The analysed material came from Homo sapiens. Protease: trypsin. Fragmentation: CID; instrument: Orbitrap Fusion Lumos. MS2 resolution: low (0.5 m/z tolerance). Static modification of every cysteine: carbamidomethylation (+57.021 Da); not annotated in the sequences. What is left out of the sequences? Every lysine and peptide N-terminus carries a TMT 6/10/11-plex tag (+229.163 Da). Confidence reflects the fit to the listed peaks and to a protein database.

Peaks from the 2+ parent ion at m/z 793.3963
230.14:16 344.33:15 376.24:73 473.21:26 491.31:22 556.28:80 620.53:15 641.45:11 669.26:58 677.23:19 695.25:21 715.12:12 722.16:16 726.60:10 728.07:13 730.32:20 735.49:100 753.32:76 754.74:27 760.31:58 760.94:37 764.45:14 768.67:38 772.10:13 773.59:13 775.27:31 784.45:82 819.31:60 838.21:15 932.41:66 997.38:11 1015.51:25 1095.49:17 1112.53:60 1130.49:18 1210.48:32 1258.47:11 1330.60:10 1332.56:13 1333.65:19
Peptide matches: {"NET(ph)IAQEDK": 0.99}
Elemental formula: C58[13C]8H111N14[15N]2O26P
Theoretical neutral mass: 1584.7802 Da
Precursor error: -1.4 ppm
Share of listed intensity explained: 52%
Bonds covered: 7 of 8
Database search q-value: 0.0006
Protein: Nuclear pore complex protein Nup133 (NUP133, Q8WUM0)
Protein positions: 510-518
Residues whose order the peaks leave open: Q6-E7
Ion assignments: 376.24 y1; 491.31 y2; 819.31 y5; 932.41 y6; 344.33 b1; 473.21 b2; 838.21 b5; 1095.49 b7; 1210.48 b8; 730.32 y4-H2O; 1015.51 y7-H3PO4; 556.28 b3-H3PO4; 669.26 b4-H3PO4; 997.38 b7-H3PO4; 1112.53 b8-H3PO4; 784.45 precursor-H2O++